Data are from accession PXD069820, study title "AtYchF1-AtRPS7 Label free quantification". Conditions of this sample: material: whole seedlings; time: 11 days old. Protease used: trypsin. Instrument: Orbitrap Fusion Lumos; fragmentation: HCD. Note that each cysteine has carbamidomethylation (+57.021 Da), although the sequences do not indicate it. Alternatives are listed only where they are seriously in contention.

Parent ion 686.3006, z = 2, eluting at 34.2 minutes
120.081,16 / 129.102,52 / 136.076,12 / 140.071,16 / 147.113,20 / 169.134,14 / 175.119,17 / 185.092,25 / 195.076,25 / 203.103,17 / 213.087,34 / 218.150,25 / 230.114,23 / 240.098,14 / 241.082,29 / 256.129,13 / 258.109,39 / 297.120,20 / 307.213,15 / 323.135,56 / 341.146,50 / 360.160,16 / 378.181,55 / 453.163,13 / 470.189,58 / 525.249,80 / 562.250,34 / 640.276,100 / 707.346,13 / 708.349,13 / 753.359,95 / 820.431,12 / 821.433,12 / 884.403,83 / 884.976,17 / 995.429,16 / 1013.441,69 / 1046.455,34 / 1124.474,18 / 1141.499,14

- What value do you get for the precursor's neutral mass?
  Using (m/z − 1.00728) × 2, the mass is 1370.587 Da.

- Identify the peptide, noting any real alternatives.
  1. ETQEMLDFCAK [secure, 99%]

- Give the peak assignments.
  y1: 147.113
y2: 218.150
y3: 378.181
y4: 525.249
y5: 640.276
y6: 753.359
y7: 884.403
y8: 1013.441
y9: 1141.499
y1-H2O: 129.102
y8-H2O: 995.429
y9-NH3: 1124.474
y9-H2O(2+): 562.250
b2-H2O: 213.087
b3-H2O: 341.146
b4-H2O: 470.189
a2: 203.103
TQ internal: 230.114
QE-H2O internal: 240.098
QE internal: 258.109
MLD internal: 360.160
imm F: 120.081

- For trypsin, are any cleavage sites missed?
  There are none.